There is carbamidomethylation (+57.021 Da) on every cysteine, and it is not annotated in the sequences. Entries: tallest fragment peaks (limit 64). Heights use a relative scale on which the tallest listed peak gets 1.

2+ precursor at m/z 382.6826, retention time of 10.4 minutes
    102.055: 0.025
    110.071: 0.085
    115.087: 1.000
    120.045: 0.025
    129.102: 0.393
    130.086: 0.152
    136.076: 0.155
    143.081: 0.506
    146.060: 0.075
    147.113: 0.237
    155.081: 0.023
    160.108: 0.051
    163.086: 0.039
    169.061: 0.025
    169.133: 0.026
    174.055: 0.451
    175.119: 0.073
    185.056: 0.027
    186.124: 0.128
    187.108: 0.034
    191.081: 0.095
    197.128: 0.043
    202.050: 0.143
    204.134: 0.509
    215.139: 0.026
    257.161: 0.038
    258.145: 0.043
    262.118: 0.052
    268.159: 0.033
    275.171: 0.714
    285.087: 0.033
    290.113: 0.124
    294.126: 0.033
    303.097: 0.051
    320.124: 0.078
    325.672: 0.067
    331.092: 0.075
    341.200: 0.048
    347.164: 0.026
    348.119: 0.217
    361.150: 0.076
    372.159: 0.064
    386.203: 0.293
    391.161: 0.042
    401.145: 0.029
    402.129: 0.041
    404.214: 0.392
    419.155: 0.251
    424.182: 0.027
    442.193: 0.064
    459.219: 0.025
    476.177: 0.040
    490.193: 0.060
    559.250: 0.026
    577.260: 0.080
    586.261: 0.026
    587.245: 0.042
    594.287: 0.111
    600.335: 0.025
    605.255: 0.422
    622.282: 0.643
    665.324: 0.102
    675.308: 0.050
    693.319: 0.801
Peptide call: AAW[Dioxidation]EAGK
Est. probability: 0.90
PTMs: dioxidation on W3
Formula: C33H49N9O12
Error: +0.8 ppm
Intensity explained: 76%
Bonds covered: 6 of 6
Taxon: Homo sapiens
Stretches of unproven order: none
Fragment annotation: 147.113 y1; 204.134 y2; 275.171 y3; 404.214 y4; 622.282 y5; 693.319 y6; 347.164 y6 2+; 143.081 b2; 361.150 b3; 490.193 b4; 129.102 y1-H2O; 130.086 y1-NH3; 186.124 y2-H2O; 187.108 y2-NH3; 257.161 y3-H2O; 258.145 y3-NH3; 386.203 y4-H2O; 605.255 y5-NH3; 675.308 y6-H2O; 115.087 a2; 262.118 internal AW[Dioxidation]-CO; 290.113 internal AW[Dioxidation]; 320.124 internal W[Dioxidation]E-CO; 348.119 internal W[Dioxidation]E; 401.145 internal AW[Dioxidation]E-H2O; 419.155 internal AW[Dioxidation]E; 476.177 internal W[Dioxidation]EAG; 102.055 E immonium

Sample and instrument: This one is from Homo sapiens. Sample details: material: right atrium biopsy; clinical group: mitral valve regurgitation; fraction: 2. Proteolytic enzyme: trypsin. Acquisition: HCD on Q Exactive.